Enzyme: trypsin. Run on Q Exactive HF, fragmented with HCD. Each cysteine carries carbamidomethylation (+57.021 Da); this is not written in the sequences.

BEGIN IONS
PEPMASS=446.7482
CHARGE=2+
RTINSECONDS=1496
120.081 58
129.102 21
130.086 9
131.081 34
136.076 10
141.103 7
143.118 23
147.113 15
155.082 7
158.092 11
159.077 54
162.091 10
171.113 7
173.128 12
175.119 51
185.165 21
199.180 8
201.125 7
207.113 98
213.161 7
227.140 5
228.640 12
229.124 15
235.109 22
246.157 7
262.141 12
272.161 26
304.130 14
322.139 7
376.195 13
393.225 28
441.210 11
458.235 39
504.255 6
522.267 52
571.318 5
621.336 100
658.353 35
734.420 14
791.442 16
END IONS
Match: TGIVEFAR (prob. 99%)
Chemical formula: C40H65N11O12; Calculated mass: 891.4814 Da; Error: +0.5 ppm; Explained intensity: 58%; Cleavages seen: 7 of 7; Observed mass: 891.482 Da
Peaks accounted for:
120.081: immonium F
131.081: a(2)
143.118: internal GI-CO
158.092: y(1)-NH3
159.077: b(2)
171.113: internal GI
175.119: y(1)
185.165: internal IV-CO
213.161: internal IV
246.157: y(2)
272.161: b(3)
376.195: y(3)-NH3
393.225: y(3)
504.255: y(4)-H2O
522.267: y(4)
621.336: y(5)
734.420: y(6)
791.442: y(7)